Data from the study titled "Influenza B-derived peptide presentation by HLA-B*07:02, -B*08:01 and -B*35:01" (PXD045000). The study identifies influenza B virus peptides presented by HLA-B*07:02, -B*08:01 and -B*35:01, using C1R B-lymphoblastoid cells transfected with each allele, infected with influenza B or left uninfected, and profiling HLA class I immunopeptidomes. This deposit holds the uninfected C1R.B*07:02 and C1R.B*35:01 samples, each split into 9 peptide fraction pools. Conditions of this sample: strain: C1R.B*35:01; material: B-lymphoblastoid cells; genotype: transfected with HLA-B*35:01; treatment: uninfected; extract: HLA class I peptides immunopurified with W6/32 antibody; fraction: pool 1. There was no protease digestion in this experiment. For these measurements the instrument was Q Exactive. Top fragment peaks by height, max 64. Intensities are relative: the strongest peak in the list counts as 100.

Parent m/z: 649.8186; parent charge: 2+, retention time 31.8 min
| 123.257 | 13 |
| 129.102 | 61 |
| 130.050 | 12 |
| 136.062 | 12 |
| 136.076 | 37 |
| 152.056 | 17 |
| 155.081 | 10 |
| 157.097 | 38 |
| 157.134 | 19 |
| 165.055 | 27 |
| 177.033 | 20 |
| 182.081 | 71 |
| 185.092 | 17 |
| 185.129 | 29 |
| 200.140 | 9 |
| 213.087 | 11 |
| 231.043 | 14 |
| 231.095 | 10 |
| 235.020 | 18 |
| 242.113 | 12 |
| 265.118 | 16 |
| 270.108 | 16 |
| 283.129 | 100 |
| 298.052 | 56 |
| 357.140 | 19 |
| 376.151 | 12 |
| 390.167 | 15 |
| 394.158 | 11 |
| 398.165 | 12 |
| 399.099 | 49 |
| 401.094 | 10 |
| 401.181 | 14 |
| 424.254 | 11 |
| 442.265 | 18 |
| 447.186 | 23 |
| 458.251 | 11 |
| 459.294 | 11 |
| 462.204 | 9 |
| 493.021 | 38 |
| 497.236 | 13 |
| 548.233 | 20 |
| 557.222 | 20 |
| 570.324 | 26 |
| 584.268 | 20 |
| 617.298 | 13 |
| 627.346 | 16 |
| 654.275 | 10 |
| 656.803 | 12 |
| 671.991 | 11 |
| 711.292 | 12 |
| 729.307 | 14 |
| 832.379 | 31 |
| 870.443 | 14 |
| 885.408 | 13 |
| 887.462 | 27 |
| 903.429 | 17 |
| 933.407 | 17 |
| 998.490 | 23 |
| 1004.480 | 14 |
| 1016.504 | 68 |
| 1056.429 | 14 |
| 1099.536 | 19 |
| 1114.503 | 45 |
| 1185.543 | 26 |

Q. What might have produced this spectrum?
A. LAKEQGPYETY
Match confidence: 99%

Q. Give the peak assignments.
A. 283.129 = y2 | 182.081 = y1 | 1016.504 = b9 | 1114.503 = y9 | 136.076 = imm. Y | 185.129 = b2 | 887.462 = b8 | 1185.543 = y10 | 570.324 = b5 | 447.186 = internal GPYE | 998.490 = b9-H2O | 557.222 = y4-H2O | 584.268 = y10-H2O^2 | 157.134 = a2 | 1099.536 = b10-H2O | 442.265 = b4 | 265.118 = y2-H2O | 627.346 = b6 | 390.167 = internal PYE | 870.443 = b8-NH3 | 729.307 = y6 | 711.292 = y6-H2O | 213.087 = internal ET-H2O | 394.158 = y3-H2O | 424.254 = b4-H2O | 654.275 = y5-H2O | 231.095 = internal ET | 155.081 = internal GP | 200.140 = internal AK

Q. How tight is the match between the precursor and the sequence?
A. Theoretical m/z 649.8168; mass error +2.8 ppm.

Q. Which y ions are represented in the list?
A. y1, y2, y6, y9 and y10.